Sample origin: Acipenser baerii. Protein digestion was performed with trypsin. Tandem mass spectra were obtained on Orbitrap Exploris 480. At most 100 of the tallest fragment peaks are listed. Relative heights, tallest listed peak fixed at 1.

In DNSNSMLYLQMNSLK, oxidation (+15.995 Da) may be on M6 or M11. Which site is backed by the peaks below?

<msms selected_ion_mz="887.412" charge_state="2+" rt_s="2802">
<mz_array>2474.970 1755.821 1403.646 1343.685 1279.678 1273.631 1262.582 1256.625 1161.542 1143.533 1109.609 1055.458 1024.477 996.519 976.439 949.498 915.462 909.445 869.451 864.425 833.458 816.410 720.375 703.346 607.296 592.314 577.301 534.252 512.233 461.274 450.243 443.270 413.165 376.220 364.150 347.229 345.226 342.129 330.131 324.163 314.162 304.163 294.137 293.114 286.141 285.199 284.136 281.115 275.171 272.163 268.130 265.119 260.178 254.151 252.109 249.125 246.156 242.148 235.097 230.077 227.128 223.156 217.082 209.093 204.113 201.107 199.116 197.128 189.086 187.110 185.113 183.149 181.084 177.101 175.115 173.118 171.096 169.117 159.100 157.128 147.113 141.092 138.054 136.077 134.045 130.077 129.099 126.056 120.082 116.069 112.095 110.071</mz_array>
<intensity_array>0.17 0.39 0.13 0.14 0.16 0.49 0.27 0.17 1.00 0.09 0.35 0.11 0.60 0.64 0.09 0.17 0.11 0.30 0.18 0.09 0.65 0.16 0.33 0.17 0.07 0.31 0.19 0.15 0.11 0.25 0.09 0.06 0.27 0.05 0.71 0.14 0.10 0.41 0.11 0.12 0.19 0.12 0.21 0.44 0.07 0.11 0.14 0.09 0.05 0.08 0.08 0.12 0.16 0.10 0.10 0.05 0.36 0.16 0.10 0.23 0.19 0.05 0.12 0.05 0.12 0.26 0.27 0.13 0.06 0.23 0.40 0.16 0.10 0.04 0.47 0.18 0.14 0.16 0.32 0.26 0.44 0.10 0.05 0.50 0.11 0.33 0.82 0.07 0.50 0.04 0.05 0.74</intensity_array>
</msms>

The modified site is M6, giving DNSNSM(ox)LYLQMNSLK. y7 at 833.458, y8 at 996.519 and y9 at 1109.609: consistent with M6, not with M11.

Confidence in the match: confident
What each peak is: 147.113: y1 | 347.229: y3 | 461.274: y4 | 592.314: y5 | 720.375: y6 | 833.458: y7 | 996.519: y8 | 1109.609: y9 | 1256.625: y10 | 1343.685: y11 | 230.077: b2 | 443.270: y4-H2O | 703.346: y6-NH3 | 1279.678: y11-CH4SO | 136.077: imm(Y)